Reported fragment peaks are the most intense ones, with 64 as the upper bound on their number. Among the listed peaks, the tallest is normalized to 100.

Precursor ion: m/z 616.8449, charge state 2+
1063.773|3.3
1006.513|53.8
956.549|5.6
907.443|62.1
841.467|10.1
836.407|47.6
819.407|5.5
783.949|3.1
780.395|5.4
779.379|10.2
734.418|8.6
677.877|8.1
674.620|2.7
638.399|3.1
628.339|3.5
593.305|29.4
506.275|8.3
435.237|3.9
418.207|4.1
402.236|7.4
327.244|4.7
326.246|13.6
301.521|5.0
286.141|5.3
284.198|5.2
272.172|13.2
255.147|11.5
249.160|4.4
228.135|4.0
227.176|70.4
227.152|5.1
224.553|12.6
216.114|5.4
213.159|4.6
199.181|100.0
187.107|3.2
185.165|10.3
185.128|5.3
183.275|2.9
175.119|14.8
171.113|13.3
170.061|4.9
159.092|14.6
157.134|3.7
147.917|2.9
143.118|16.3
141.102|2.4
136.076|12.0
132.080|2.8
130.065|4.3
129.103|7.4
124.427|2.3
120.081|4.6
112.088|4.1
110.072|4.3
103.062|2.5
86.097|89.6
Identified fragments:
175.119,y1
272.172,y2
435.237,y3
506.275,y4
593.305,y5
779.379,y6
836.407,y7
907.443,y8
1006.513,y9
227.176,b2
326.246,b3
255.147,y2-17
418.207,y3-17
199.181,a2
143.118,int. VA-28
171.113,int. VA
185.165,int. IV-28
213.159,int. IV
228.135,int. VAG
284.198,int. IVA
86.097,imm. L/I
112.088,imm. R-17
136.076,imm. Y
159.092,imm. W
Top hit: LIVAGWSAYPR 0.99
Precursor error: +3.2 ppm
Intensity explained: 79%
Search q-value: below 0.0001
Protein: Serine hydroxymethyltransferase (glyA, A0ABY6IGY8)
Measured neutral mass: 1231.675 Da
Stretches of unproven order: none

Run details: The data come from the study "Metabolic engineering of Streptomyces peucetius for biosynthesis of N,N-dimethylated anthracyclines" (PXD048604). Origin (species): Streptomyces peucetius subsp. caesius. Proteins were cut into peptides with trypsin. Spectra were recorded on Q Exactive HF using HCD fragmentation.